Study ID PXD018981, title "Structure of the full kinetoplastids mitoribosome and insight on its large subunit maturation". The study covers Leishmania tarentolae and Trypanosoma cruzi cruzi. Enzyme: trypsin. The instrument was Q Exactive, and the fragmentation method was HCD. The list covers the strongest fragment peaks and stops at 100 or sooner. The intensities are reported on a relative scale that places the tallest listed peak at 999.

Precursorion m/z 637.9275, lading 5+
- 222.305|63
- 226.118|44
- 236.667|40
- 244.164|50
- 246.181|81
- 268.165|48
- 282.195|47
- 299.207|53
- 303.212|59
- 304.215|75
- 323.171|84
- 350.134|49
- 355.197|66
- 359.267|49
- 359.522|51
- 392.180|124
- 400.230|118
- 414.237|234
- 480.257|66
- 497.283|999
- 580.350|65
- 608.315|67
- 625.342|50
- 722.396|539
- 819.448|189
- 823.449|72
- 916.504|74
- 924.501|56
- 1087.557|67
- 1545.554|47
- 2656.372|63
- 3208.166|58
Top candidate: GKLDPEKPSDTSDGVSKGPLSSSPPPQPPQR
P(correct): 90%
Next best: none close
Mods: none
Formula: C136H221N39O49
Monoisotopic mass: 3184.6000 Da
Share of listed intensity explained: 70%
Cleavages seen: 8 of 30
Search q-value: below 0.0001
Protein: Uncharacterized protein (LtaPh_2808600, A0A640KKI8)
Protein positions: 37-67
Order not shown by the fragments: G1-L3, P5-S23, P29-R31
Explained peaks:
int PQ: 226.12
int GPL: 268.17
b3: 299.21
int PPQ: 323.17
int PEK: 355.20
y3: 400.23
b4: 414.24
y4-NH3: 480.26
y4: 497.28
y5-NH3: 608.32
y5: 625.34
y6: 722.40
y7: 819.45
y8: 916.50